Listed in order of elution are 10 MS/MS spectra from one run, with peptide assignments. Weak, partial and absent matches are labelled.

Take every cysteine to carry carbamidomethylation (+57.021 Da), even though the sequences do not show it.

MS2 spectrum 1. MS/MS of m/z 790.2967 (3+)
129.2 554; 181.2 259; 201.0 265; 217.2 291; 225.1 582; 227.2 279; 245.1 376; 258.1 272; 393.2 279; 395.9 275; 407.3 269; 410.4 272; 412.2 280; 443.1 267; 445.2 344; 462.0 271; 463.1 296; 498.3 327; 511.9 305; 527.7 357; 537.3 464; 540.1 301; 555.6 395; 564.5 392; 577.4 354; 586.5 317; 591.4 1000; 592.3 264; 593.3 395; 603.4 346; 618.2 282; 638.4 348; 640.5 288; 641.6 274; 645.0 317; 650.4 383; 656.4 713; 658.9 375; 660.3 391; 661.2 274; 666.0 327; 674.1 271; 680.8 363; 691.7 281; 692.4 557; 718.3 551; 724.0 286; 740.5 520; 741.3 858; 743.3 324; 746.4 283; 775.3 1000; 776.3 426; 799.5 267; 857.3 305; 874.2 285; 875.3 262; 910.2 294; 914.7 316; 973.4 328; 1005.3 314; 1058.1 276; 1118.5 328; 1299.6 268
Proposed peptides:
* HSVSSGTSNS(+79.97)EDEVDS(+79.97)PSMEK (prob. 85%)
* HSVSSGTS(+79.97)NSEDEVDS(+79.97)PSMEK (prob. 10%)
Mods: phosphorylation on S10 and phosphorylation on S16 | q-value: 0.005 | Species: Saccharomyces cerevisiae
Fragment ions (best match): 129.2 [y1-H2O], 225.1 [b2], 258.1 [y2-H2O], 393.2 [b4-H2O], 407.3 [y3], 498.3 [b5], 537.3 [b6-H2O], 577.4 [b11++], 591.4 [y5], 592.3 [y5 M+1], 650.4 [b13-H3PO4++], 656.4 [b7], 743.3 [b8], 775.3 [y7-H3PO4], 776.3 [y7-H3PO4 M+1], 857.3 [y14++ or b9], 1299.6 [b13-H3PO4]

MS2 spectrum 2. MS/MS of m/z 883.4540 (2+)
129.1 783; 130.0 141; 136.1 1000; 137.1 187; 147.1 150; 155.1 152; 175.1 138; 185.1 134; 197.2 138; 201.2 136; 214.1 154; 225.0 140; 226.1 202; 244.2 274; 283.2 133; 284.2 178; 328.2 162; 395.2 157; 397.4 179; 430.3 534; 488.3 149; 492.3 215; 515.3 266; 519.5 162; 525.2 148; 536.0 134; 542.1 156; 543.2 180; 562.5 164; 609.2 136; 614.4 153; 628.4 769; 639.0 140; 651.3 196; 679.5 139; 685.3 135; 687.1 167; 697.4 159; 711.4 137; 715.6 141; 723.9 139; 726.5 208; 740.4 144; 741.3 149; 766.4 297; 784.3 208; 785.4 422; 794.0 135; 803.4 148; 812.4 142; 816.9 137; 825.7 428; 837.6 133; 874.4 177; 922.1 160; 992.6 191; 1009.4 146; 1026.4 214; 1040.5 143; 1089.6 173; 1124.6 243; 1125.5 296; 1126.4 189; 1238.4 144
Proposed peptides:
* KLSTIVNQSS(+79.97)PTPASR (prob. 60%)
* KLSTIVNQS(+79.97)SPTPASR (prob. 35%)
Species: Saccharomyces cerevisiae
Fragment ions (best match): 175.1 [y1], 214.1 [a2], 244.2 [y2-H2O], 430.3 [y4 or b4], 515.3 [a5], 614.4 [a6], 628.4 [y6], 697.4 [y7-H3PO4], 874.4 [parent-H2O++], 1026.4 [y10-H3PO4], 1040.5 [b10-H3PO4], 1124.6 [y10], 1125.5 [y11-H3PO4], 1126.4 [y11-H3PO4 M+1]

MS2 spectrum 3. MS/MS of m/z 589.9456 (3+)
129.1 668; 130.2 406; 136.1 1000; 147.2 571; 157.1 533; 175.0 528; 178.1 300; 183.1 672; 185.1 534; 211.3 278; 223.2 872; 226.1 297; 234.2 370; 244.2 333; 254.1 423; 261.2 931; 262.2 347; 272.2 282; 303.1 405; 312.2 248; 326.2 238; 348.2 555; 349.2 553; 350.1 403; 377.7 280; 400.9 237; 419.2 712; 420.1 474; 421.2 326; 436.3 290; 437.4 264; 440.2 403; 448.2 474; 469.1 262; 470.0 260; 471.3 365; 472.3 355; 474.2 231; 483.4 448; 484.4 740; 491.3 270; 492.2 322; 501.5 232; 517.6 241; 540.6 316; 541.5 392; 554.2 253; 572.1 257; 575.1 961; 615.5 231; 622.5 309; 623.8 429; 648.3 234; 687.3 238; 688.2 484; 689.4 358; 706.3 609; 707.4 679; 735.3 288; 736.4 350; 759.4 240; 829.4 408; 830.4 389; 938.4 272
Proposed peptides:
* YSPSSPLTTNS(+79.97)IHQR (prob. 75%)
* YSPSSPLTT(+79.97)NSIHQR (prob. 20%)
* YSPSSPLT(+79.97)TNSIHQR (prob. 5%)
Species: Saccharomyces cerevisiae
Fragment ions (best match): 136.1 [immonium Y], 175.0 [y1], 223.2 [a2], 303.1 [y2], 348.2 [b3], 440.2 [y3], 474.2 [y12+++ or y13-H3PO4+++], 575.1 [y9++], 623.8 [y10++], 736.4 [y6-H3PO4], 759.4 [y13++], 938.4 [y8-H3PO4]

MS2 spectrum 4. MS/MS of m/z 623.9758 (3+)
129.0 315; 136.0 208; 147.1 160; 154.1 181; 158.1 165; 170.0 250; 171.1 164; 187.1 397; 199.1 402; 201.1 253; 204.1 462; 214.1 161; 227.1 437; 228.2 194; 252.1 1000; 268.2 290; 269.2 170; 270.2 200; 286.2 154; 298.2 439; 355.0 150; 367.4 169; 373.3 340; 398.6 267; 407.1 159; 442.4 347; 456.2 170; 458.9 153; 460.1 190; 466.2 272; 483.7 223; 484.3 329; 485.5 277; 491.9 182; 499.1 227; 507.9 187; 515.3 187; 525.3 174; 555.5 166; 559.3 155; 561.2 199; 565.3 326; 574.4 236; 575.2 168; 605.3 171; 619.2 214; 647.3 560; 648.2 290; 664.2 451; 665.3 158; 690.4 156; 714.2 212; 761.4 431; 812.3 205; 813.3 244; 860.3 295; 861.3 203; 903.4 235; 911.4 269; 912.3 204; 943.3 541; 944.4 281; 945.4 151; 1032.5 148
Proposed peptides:
* SS(+79.97)SLRSNVVVAETSPEK (prob. 35%)
* S(+79.97)SSLRSNVVVAETSPEK (prob. 25%)
* SSS(+79.97)LRSNVVVAETSPEK (prob. 25%)
* SSSLRS(+79.97)NVVVAETSPEK (prob. 10%)
Species: Saccharomyces cerevisiae
Fragment ions (best match): 129.0 [y1-H2O], 147.1 [y1], 187.1 [y3++], 227.1 [a2], 373.3 [y3], 456.2 [b8++], 460.1 [y4], 555.5 [b10++], 561.2 [y5], 690.4 [y6], 761.4 [y7], 812.3 [b7], 860.3 [y8], 861.3 [y8 M+1], 911.4 [b8]

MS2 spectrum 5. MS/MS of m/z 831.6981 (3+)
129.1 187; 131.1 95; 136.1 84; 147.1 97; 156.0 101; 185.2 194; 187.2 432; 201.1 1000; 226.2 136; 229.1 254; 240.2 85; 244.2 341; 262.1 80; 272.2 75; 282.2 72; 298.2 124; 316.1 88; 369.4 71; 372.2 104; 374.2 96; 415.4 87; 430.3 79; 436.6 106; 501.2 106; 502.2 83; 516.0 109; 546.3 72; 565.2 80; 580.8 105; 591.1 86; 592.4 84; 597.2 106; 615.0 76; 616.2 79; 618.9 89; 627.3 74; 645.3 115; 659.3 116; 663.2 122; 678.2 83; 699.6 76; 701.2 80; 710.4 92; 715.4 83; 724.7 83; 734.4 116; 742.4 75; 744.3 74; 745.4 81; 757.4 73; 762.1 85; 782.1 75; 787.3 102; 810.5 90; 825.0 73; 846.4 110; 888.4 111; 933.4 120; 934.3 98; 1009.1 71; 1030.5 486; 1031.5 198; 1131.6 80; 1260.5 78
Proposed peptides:
* DISANTTTS(+79.97)FDETPSTEDEKPK (prob. 30%)
* DISANT(+79.97)TTSFDETPSTEDEKPK (prob. 20%)
* DIS(+79.97)ANTTTSFDETPSTEDEKPK (prob. 15%)
* DISANTT(+79.97)TSFDETPSTEDEKPK (prob. 15%)
* none of these (prob. 20%)
Species: Saccharomyces cerevisiae
Fragment ions (best match): 129.1 [y1-H2O], 147.1 [y1], 201.1 [a2], 226.2 [y2-H2O], 229.1 [b2], 244.2 [y2], 298.2 [b3-H2O], 316.1 [b3], 372.2 [y3], 501.2 [b5 or y4], 516.0 [y9++], 616.2 [y5], 745.4 [y6], 762.1 [y13++], 787.3 [b8-NH3], 846.4 [y7], 933.4 [y8], 1030.5 [y9], 1031.5 [y9 M+1], 1131.6 [y10], 1260.5 [y11]

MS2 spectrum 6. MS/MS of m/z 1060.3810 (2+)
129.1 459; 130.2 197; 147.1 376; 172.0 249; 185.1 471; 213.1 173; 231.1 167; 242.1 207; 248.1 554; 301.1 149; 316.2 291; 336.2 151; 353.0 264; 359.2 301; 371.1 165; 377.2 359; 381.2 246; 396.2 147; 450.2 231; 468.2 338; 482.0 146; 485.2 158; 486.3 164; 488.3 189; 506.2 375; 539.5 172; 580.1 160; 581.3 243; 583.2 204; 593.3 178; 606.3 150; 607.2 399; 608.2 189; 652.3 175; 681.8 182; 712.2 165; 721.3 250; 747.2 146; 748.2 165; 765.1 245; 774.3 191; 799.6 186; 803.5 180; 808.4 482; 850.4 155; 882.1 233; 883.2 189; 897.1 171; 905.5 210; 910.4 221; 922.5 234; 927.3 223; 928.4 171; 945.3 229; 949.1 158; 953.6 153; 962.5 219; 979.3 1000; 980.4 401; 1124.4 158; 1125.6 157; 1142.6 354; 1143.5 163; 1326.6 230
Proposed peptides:
* NGES(+79.97)DLS(+79.97)DYGNSNTEETK (prob. 99%)
Mods: phosphorylation on S4 and phosphorylation on S7 | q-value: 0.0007 | Species: Saccharomyces cerevisiae
Fragment ions: 129.1 [y1-H2O], 147.1 [y1], 172.0 [b2], 231.1 [y2-NH3], 248.1 [y2], 301.1 [b3], 359.2 [y3-H2O], 377.2 [y3], 468.2 [b4], 485.2 [b5-H3PO4], 506.2 [y4], 583.2 [b5], 607.2 [y5], 608.2 [y5 M+1], 721.3 [y6], 765.1 [b7-H3PO4], 808.4 [y7], 910.4 [y15++], 922.5 [y8], 979.3 [y9], 980.4 [y9 M+1], 1124.4 [y10-H2O], 1142.6 [y10], 1143.5 [y10 M+1]

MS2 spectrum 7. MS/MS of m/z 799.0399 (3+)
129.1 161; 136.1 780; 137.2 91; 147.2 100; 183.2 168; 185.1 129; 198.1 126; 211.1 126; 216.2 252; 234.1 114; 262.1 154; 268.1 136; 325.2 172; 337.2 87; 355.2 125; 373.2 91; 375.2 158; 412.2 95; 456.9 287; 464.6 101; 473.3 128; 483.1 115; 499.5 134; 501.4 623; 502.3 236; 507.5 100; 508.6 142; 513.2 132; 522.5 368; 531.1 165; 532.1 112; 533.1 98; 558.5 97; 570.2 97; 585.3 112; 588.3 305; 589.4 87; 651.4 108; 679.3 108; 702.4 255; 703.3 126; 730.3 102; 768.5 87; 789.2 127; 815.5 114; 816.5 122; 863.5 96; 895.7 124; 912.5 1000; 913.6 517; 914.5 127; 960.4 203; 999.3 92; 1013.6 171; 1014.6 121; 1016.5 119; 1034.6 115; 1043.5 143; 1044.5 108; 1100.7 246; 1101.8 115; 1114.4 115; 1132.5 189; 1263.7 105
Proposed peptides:
* KSS(+79.97)FGSDGNTAYSTPLNSPGLSK (prob. 50%)
* KS(+79.97)SFGSDGNTAYSTPLNSPGLSK (prob. 30%)
* KSSFGS(+79.97)DGNTAYSTPLNSPGLSK (prob. 20%)
Species: Saccharomyces cerevisiae
Fragment ions (best match): 129.1 [y1-H2O], 136.1 [immonium Y], 147.2 [y1], 216.2 [b2], 234.1 [y2], 355.2 [a3], 456.9 [y9++], 501.4 [y5], 502.3 [y5 M+1], 507.5 [y10++], 513.2 [b4-NH3], 522.5 [b10-H2O++], 588.3 [y6], 589.4 [y6 M+1], 702.4 [y7], 703.3 [y7 M+1], 789.2 [b7], 815.5 [y8], 912.5 [y9], 913.6 [y9 M+1], 960.4 [b9], 1013.6 [y10], 1014.6 [y10 M+1], 1043.5 [b10-H2O], 1044.5 [b10-H2O M+1], 1100.7 [y11], 1101.8 [y11 M+1], 1132.5 [b11], 1263.7 [y12]

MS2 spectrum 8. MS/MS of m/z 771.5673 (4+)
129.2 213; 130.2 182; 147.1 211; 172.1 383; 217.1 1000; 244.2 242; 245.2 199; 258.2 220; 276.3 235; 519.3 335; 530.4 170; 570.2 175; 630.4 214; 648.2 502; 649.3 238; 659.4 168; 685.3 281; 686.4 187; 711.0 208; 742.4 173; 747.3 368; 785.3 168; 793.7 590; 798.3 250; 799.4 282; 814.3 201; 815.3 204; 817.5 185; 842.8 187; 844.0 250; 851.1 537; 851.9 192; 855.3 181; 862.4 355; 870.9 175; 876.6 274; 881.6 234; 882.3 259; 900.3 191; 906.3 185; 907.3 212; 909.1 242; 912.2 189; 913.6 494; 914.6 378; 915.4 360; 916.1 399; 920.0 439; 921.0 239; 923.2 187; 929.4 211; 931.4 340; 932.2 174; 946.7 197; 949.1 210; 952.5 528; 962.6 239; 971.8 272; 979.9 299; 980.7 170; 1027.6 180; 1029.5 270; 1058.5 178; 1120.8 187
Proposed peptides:
* MLDRNS(+79.97)DDEEDGRVQTLS(+79.97)DVENEEK (prob. 60%)
* MLDRNS(+79.97)DDEEDGRVQT(+79.97)LSDVENEEK (prob. 40%)
Species: Saccharomyces cerevisiae
Fragment ions (best match): 147.1 [y1], 217.1 [a2], 276.3 [y2], 519.3 [y4], 630.4 [b5], 648.2 [y5], 649.3 [y5 M+1], 798.3 [b13-H2O++], 814.3 [b7-H3PO4], 851.1 [y15-H3PO4++], 862.4 [y7], 912.2 [b7], 915.4 [y16-H3PO4++], 929.4 [b8-H3PO4], 931.4 [y8-H3PO4], 932.2 [y8-H3PO4 M+1], 979.9 [y17-H3PO4++ or b24+++], 1058.5 [b9-H3PO4]

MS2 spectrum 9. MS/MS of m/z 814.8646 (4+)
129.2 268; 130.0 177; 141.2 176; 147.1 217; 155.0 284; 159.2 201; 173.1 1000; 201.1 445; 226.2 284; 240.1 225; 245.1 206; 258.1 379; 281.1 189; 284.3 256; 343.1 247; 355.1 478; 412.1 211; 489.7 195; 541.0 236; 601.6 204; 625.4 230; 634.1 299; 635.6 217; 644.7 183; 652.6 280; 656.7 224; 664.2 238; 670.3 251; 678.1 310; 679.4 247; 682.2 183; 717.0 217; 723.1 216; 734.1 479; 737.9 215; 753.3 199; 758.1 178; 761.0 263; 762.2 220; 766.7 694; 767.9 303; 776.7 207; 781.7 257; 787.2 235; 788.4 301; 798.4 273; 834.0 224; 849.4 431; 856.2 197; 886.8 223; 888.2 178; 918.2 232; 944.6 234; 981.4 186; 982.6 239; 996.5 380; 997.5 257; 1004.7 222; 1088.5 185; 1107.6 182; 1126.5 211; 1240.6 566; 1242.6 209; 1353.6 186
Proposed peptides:
* AEQGDLDS(+79.97)PKEPQADELLDEFSKNDEEK (prob. 90%)
Mods: phosphorylation on S8 | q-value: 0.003 | Species: Saccharomyces cerevisiae
Fragment ions: 129.2 [y1-H2O], 147.1 [y1], 173.1 [a2], 201.1 [b2], 625.4 [b12-H3PO4++], 634.1 [y5], 734.1 [y12++], 798.4 [b8-H3PO4 or y13++], 849.4 [y7], 856.2 [y14++], 996.5 [y8], 997.5 [y8 M+1], 1107.6 [y9-H2O], 1240.6 [y10], 1353.6 [y11]

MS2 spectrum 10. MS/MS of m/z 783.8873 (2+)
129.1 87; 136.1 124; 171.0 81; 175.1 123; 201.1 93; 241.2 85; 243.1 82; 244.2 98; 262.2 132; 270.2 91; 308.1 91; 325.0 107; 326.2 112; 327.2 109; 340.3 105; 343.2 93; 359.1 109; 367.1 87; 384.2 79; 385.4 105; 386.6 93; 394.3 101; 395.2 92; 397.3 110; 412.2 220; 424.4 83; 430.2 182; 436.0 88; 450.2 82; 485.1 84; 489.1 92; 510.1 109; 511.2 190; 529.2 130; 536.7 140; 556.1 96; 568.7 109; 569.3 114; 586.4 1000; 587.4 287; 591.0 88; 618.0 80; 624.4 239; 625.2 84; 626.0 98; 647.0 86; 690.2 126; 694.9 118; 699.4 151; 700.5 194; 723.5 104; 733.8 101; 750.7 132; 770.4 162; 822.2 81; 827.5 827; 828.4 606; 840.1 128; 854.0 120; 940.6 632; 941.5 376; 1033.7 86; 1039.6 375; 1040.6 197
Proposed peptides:
* S(+79.97)DSGTVLGAIPLNSR (prob. 50%)
* SDS(+79.97)GTVLGAIPLNSR (prob. 40%)
* SDSGT(+79.97)VLGAIPLNSR (prob. 5%)
Species: Saccharomyces cerevisiae
Fragment ions (best match): 175.1 [y1], 244.2 [y2-H2O], 262.2 [y2], 359.1 [y3-NH3], 430.2 [b5-H3PO4], 510.1 [b5-H2O], 529.2 [b6-H3PO4], 569.3 [y5-NH3], 586.4 [y5], 587.4 [y5 M+1], 699.4 [y6 or b8-H3PO4], 700.5 [y14++], 770.4 [b9-H3PO4 or y7], 827.5 [y8], 940.6 [y9], 941.5 [y9 M+1], 1039.6 [y10], 1040.6 [y10 M+1]

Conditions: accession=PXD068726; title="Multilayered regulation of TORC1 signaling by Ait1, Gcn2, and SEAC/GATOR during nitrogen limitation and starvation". Sample species: Saccharomyces cerevisiae. The peptides come from proteins digested with trypsin. Instrument | Orbitrap Fusion Lumos. Low-resolution MS/MS; allow 0.5 m/z on fragment masses.